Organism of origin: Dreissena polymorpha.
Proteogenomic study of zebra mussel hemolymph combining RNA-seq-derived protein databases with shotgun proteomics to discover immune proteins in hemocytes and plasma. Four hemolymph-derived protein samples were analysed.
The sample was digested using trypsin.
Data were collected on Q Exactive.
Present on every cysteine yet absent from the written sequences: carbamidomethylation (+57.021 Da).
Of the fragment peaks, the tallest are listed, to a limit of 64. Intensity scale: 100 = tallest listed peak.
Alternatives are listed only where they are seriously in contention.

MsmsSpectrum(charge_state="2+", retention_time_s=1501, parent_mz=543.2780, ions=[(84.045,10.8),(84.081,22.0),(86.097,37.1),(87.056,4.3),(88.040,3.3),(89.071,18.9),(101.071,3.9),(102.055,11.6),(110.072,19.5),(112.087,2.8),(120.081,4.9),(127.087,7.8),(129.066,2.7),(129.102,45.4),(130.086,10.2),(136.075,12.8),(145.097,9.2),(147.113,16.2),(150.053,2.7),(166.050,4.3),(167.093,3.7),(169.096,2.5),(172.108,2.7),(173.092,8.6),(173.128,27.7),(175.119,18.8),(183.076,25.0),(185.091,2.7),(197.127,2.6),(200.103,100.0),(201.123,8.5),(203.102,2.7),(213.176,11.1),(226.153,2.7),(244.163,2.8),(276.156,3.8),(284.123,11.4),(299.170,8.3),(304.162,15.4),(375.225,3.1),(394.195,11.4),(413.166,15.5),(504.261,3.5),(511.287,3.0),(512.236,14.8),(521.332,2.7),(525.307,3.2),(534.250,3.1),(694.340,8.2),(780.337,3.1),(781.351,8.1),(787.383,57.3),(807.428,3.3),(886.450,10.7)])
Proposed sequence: AQVPADEVEK
Probability correct: 0.99
Chemical formula: C46H76N12O18; Calculated mass: 1084.5401 Da; Precursor error: +1.3 ppm; Explained intensity: 59%; Bond coverage: 6 of 9; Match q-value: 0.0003; Residues the ladder does not order: A1-Q2, P4-D6
Peak assignments: {"200.103": "b2", "787.383": "y7", "129.102": "y1-H2O", "183.076": "b2-NH3", "84.081": "imm(K-NH3)", "147.113": "y1", "413.166": "internal PADE", "512.236": "internal PADEV", "102.055": "imm(E)", "394.195": "y7++", "284.123": "internal PAD", "84.045": "imm(E-H2O)", "886.450": "y8", "130.086": "y1-NH3", "299.170": "b3", "101.071": "imm(Q)", "276.156": "y2", "504.261": "y4", "88.040": "imm(D)", "375.225": "y3", "172.108": "a2"}